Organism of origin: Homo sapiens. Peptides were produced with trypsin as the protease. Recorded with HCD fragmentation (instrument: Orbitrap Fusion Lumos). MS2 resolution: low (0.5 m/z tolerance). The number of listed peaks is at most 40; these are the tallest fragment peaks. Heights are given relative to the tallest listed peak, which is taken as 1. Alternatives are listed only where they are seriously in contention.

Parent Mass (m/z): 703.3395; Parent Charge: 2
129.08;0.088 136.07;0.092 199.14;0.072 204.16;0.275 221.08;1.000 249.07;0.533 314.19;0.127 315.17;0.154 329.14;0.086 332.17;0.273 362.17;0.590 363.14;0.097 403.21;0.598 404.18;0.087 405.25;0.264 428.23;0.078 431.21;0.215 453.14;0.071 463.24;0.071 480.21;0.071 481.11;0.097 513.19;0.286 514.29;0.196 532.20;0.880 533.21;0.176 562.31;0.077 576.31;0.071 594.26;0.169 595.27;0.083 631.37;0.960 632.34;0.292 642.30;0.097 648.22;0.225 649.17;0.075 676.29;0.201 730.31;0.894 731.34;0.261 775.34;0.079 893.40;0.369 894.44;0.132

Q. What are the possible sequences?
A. TFLC[Trioxidation]YVVEAQGK
Assignment confidence: 0.90

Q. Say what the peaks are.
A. 204.16 -> y2 +GK, 332.17 -> y3 +Q, 403.21 -> y4 +A, 532.20 -> y5 +E, 631.37 -> y6 +V, 730.31 -> y7 +V, 893.40 -> y8 +Y, 249.07 -> b2 +TF, 362.17 -> b3 +L, 513.19 -> b4 +C[Trioxidation], 676.29 -> b5 +Y, 775.34 -> b6 +V, 129.08 -> y1-H2O, 314.19 -> y3-H2O, 315.17 -> y3-NH3, 221.08 -> a2, 648.22 -> a5, 136.07 -> imm Y, 363.14 -> b3 13C, 404.18 -> y4 13C, 533.21 -> y5 13C, 632.34 -> y6 13C, 731.34 -> y7 13C, 894.44 -> y8 13C

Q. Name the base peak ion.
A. Identity of m/z 221.08: a2 - the first 2 residues (TF), charge 1+, minus CO.

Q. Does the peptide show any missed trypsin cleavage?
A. Missed cleavages: none.